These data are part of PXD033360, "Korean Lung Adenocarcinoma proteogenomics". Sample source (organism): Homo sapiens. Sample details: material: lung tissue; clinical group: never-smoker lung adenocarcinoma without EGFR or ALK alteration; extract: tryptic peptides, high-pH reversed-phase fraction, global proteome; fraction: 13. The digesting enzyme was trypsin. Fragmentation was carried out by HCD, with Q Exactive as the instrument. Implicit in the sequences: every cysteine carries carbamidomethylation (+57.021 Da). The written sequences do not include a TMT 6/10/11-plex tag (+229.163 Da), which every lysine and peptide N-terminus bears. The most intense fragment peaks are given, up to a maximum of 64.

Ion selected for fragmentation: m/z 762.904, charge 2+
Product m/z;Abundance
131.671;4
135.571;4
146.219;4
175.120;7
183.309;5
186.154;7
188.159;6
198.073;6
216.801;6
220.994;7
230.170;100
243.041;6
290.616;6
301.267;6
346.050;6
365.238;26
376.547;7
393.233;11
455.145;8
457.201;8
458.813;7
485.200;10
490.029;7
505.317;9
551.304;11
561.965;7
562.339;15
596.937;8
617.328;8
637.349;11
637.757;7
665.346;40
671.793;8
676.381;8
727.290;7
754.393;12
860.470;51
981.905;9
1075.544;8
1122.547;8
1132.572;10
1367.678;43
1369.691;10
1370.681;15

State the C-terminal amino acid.
K, lysine.

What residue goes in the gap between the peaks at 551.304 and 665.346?
Here the gap is 114.042, a match for asparagine (N) with its residue mass of 114.043.

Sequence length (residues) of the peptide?
Its length is 10 residues.

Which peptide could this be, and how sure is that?
YGTNPSNGEK, probability 0.99

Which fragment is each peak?
tag ion 230.170, y6 860.470, b4 665.346, a1 365.238, y3 562.339, p-NH3++ 754.393, b1 393.233, a4 637.349, b3 551.304, y9 1132.572, internal PSNGE 485.200, y2 505.317, y4 676.381, y8 1075.544

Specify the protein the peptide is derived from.
RING-type E3 ubiquitin-protein ligase PPIL2 (PPIL2, Q13356), residues 73 to 82.

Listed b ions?
b1, b3 and b4.

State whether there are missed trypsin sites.
None.